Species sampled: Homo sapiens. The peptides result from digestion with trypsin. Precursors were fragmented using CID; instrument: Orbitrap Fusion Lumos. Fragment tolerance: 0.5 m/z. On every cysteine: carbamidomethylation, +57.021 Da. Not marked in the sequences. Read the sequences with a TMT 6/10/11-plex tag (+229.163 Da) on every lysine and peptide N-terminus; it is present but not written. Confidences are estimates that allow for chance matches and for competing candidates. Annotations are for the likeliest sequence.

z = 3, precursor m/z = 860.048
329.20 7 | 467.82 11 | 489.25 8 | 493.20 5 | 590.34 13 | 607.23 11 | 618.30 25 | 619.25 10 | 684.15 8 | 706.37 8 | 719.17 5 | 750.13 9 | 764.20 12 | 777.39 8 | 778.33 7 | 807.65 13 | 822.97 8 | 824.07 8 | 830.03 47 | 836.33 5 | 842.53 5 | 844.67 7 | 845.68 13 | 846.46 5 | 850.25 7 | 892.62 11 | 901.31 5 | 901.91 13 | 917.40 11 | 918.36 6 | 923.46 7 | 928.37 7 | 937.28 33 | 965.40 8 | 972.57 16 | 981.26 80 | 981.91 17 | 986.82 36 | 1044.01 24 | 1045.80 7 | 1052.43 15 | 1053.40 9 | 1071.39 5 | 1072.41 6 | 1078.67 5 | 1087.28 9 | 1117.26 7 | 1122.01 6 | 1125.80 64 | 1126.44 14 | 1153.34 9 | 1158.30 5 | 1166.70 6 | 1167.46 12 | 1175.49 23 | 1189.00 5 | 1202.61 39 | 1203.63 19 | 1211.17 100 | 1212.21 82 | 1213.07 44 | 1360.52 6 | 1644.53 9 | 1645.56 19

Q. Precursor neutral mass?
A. The m/z less the proton mass (1.00728), all multiplied by 3, is 2577.122 Da.

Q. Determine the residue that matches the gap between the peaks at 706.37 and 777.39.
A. The gap amounts to 71.02; the matching residue is alanine (A) at residue mass 71.04.

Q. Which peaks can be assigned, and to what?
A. y4 493.20 | y5 +N 607.23 | y6 +V 706.37 | y7 +A 777.39 | y9 +TS 965.40 | y10 +S 1052.43 | y15 1644.53 | y15 2+ 822.97 | y17 2+ +CR 981.26 | y18 2+ +E 1045.80 | y19 2+ +C 1125.80 | b1 +V 329.20 | b2 +C 489.25 | b3 +E 618.30 | b5 2+ +CR 467.82 | b9 2+ 684.15 | b10 2+ +C 764.20 | b11 2+ +S 807.65 | b14 2+ +TSA 937.28 | b15 2+ +V 986.82 | b17 2+ +NS 1087.28 | b18 2+ +C 1167.46 | b19 2+ +A 1202.61 | b5-NH3 917.40 | b7-NH3 1071.39 | a3 or y5-NH3 590.34 | b3 M+1 619.25 | b5-NH3 M+1 918.36 | y10 M+1 1053.40

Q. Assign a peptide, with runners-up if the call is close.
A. VCECRPGMFCSTSAVNSCAR
Estimated confidence: almost certain

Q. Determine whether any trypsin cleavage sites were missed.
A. No.